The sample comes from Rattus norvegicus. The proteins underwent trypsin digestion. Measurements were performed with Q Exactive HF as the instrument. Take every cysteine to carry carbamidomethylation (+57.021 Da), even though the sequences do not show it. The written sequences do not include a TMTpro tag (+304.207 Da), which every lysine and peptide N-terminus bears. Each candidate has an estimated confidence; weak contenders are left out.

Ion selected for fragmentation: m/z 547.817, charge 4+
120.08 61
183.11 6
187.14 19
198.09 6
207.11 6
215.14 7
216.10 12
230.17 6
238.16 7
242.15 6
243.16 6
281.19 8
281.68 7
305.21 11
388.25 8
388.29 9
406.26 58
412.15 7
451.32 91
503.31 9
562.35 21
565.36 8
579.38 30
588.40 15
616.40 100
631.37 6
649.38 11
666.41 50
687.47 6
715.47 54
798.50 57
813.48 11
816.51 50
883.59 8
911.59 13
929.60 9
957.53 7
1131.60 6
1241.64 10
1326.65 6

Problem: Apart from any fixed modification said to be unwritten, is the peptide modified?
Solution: None.

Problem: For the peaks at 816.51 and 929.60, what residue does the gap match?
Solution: The gap equals 113.09 and corresponds to leucine or isoleucine (L/I), which has a residue mass of 113.08.

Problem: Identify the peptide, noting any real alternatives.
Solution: TPLVTIQSSGSFSQK, probability 99%

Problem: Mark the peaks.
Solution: Imm-F = 120.08; internal TI-CO = 187.14; internal QS-H2O = 198.09; internal TI = 215.14; internal QS = 216.10; internal IQ = 242.15; y2-NH3++ = 281.68; cleaved tag = 305.21; b1 = 406.26; y1 = 451.32; b2 = 503.31; y2-NH3 = 562.35; y2 = 579.38; a3 = 588.40; b3 = 616.40; y3-NH3 = 649.38; y3 = 666.41; a4 = 687.47; b4 = 715.47; b5-H2O = 798.50; y4 = 813.48; b5 = 816.51; b6-H2O = 911.59; b6 = 929.60; y6 = 957.53; y8 = 1131.60; y9-H2O = 1241.64

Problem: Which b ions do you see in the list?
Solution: b1, b2, b3, b4, b5 and b6.

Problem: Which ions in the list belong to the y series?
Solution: y1, y2, y3, y4, y6 and y8.

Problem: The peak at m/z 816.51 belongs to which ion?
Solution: m/z 816.51 = b5; the first 5 residues (TPLVT), charge 1+.